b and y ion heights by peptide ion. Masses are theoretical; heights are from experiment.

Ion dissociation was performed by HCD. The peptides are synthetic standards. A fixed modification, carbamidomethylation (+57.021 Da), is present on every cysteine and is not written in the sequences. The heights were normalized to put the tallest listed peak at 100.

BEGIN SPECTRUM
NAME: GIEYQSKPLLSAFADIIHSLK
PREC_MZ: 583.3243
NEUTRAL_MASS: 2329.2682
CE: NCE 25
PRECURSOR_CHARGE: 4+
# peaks
    <mz>147.11</mz><i>3</i> y1+
    <mz>171.11</mz><i>22</i> b2+
    <mz>300.16</mz><i>6</i> b3+
    <mz>347.23</mz><i>2</i> y3+
    <mz>448.76</mz><i>3</i> y8++
    <mz>484.29</mz><i>3</i> y4+
    <mz>508.96</mz><i>6</i> y14+++
    <mz>522.30</mz><i>7</i> y9++
    <mz>557.82</mz><i>2</i> y10++
    <mz>580.67</mz><i>5</i> y16+++
    <mz>597.37</mz><i>4</i> y5+
    <mz>601.33</mz><i>13</i> y11++
    <mz>623.36</mz><i>6</i> y17+++
    <mz>657.87</mz><i>4</i> y12++
    <mz>677.71</mz><i>36</i> y18+++
    <mz>720.73</mz><i>100</i> y19+++
    <mz>762.94</mz><i>14</i> y14++
    <mz>825.48</mz><i>3</i> y7+
    <mz>870.51</mz><i>4</i> y16++
    <mz>896.52</mz><i>6</i> y8+
    <mz>1043.59</mz><i>3</i> y9+
END SPECTRUM

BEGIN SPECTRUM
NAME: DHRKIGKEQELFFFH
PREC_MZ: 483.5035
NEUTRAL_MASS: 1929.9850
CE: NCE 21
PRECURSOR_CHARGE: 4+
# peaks
    <mz>156.08</mz><i>92</i> y1+
    <mz>269.15</mz><i>16</i> b4++
    <mz>299.14</mz><i>14</i> y4++
    <mz>303.15</mz><i>14</i> y2+
    <mz>325.69</mz><i>9</i> b5++
    <mz>355.69</mz><i>6</i> y5++
    <mz>407.88</mz><i>25</i> b10+++
    <mz>418.25</mz><i>4</i> b7++
    <mz>445.58</mz><i>100</i> b11+++
    <mz>450.21</mz><i>37</i> y3+
    <mz>465.57</mz><i>6</i> y11+++
    <mz>482.77</mz><i>56</i> b8++
    <mz>494.60</mz><i>27</i> b12+++
    <mz>508.27</mz><i>4</i> y12+++
    <mz>543.62</mz><i>20</i> b13+++
    <mz>546.80</mz><i>11</i> b9++
    <mz>560.31</mz><i>8</i> y13+++
    <mz>592.65</mz><i>18</i> b14+++
    <mz>597.28</mz><i>86</i> y4+
    <mz>611.32</mz><i>29</i> b10++
    <mz>641.32</mz><i>14</i> y10++
    <mz>667.86</mz><i>18</i> b11++
    <mz>697.86</mz><i>11</i> y11++
    <mz>710.37</mz><i>17</i> y5+
    <mz>741.40</mz><i>19</i> b12++
    <mz>814.93</mz><i>34</i> b13++
END SPECTRUM

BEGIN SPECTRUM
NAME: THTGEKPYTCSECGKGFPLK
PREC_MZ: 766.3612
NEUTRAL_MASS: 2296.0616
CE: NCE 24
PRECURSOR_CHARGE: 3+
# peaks
    <mz>147.11</mz><i>12</i> y1+
    <mz>239.11</mz><i>76</i> b2+
    <mz>340.16</mz><i>21</i> b3+
    <mz>357.25</mz><i>16</i> y3+
    <mz>453.75</mz><i>8</i> y8++
    <mz>526.23</mz><i>9</i> b5+
    <mz>561.34</mz><i>11</i> y5+
    <mz>689.43</mz><i>9</i> y6+
    <mz>886.43</mz><i>12</i> y15++
    <mz>950.95</mz><i>10</i> y16++
    <mz>970.92</mz><i>9</i> b17++
    <mz>979.46</mz><i>28</i> y17++
    <mz>1029.98</mz><i>100</i> y18++
    <mz>1075.99</mz><i>23</i> b19++
END SPECTRUM